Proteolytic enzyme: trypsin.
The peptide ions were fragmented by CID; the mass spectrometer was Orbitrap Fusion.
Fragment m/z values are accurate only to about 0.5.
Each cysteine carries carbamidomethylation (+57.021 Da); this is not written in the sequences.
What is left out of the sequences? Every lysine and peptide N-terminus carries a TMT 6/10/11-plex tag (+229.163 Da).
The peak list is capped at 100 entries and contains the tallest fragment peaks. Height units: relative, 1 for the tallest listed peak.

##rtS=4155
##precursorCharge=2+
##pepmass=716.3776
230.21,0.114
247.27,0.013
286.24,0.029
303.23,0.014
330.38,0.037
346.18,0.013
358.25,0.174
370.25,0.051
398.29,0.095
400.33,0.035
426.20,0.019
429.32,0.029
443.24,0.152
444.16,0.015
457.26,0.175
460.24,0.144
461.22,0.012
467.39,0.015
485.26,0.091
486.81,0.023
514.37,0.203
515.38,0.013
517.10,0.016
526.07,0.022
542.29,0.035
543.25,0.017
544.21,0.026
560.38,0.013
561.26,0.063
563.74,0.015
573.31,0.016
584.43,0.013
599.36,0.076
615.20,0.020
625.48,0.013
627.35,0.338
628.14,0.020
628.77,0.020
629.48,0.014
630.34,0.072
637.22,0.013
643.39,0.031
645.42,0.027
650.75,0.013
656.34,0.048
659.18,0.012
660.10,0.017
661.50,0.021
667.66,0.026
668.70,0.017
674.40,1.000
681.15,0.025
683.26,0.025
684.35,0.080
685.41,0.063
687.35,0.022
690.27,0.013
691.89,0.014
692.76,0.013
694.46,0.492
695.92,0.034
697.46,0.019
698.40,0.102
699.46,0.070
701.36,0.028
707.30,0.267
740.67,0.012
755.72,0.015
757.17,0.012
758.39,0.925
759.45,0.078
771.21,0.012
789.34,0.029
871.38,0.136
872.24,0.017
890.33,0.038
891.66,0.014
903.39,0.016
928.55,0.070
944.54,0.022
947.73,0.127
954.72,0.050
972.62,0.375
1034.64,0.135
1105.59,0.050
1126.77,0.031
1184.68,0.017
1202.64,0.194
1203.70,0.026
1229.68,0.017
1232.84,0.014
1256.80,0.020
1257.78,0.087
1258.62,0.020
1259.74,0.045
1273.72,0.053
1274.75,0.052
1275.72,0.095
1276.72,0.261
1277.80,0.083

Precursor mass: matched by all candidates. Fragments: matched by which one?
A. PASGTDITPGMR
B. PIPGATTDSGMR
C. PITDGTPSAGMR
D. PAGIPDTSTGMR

A
How many b and y ions does each candidate match? 17 for A, 3 for B, 5 for C and 5 for D.

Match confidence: 0.99
Annotated peaks: 674.40 y6, 758.39 b6, 972.62 b8, 707.30 parent-18^2, 514.37 a4, 457.26 a3, 443.24 y4-17, 460.24 y4, 871.38 b7, 1034.64 y10, 947.73 y9, 398.29 b2, 485.26 b3, 1257.78 b11, 759.45 b6 iso1, 561.26 y5, 370.25 a2, 1105.59 y11, 656.34 y6-18, 890.33 y8, 542.29 b4, 643.39 b5, 1126.77 b10, 789.34 y7, 944.54 a8, 1258.62 b11 iso1, 872.24 b7 iso1, 444.16 y4-17 iso1, 461.22 y4 iso1